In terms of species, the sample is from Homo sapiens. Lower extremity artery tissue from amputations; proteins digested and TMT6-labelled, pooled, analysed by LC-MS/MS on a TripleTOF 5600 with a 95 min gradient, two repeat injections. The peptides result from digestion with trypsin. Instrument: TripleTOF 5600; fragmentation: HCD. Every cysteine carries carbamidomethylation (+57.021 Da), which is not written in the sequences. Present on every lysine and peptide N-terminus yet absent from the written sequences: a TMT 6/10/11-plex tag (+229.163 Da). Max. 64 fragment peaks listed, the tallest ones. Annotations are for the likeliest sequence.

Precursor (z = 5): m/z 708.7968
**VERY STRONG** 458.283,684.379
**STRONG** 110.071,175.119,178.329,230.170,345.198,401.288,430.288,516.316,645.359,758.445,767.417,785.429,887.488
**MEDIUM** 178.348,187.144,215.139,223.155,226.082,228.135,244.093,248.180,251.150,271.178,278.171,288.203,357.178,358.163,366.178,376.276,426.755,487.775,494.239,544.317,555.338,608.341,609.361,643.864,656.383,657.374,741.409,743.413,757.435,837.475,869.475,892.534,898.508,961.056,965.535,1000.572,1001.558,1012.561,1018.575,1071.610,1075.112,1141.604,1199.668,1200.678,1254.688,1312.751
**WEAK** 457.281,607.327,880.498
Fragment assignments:
175.119 → y1 +R
288.203 → y2 +L
401.288 → y3 +L
516.316 → y4 +D
645.359 → y5 +E
758.445 → y6 +L
887.488 → y7 +E
1000.572 → y8 +I
1071.610 → y9 +A
1199.668 → y10 +Q
1312.751 → y11 +I
892.534 → y13++ +NK
961.056 → y14++ +H
1018.575 → y15++ +D
1075.112 → y16++ +L
345.198 → b1 +D
458.283 → b2 +L
555.338 → b3 +P
684.379 → b4 +E
785.429 → b5 +T
898.508 → b6 +L
1012.561 → b7 +N
1141.604 → b8 +E
1254.688 → b9 +L
743.413 → b15+++
271.178 → y2-NH3
869.475 → y7-H2O
767.417 → b5-H2O
880.498 → b6-H2O
430.288 → a2
656.383 → a4
757.435 → a5
187.144 → int(TL-CO)
215.139 → int(TL)
223.155 → int(LH-CO)
226.082 → int(NE-H2O)
228.135 → int(LN)
244.093 → int(NE)
251.150 → int(LH)
357.178 → int(LNE)
358.163 → int(LED)
366.178 → int(HLD)
494.239 → int(NELH)
110.071 → H immonium
230.170 → tag ion
1200.678 → y10 isotope
Proposed sequence: DLPETLNELHLDHNKIQAIELEDLLR
ID confidence: 0.99
Mods: only the fixed ones
Elemental formula: C151[13C]8H261N39[15N]2O49
Mass error: +2.1 ppm
Bonds covered: 24 of 25
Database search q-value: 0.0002
Source protein: Biglycan (BGN, P21810)
Organism: Homo sapiens
Neutral mass: 3538.948 Da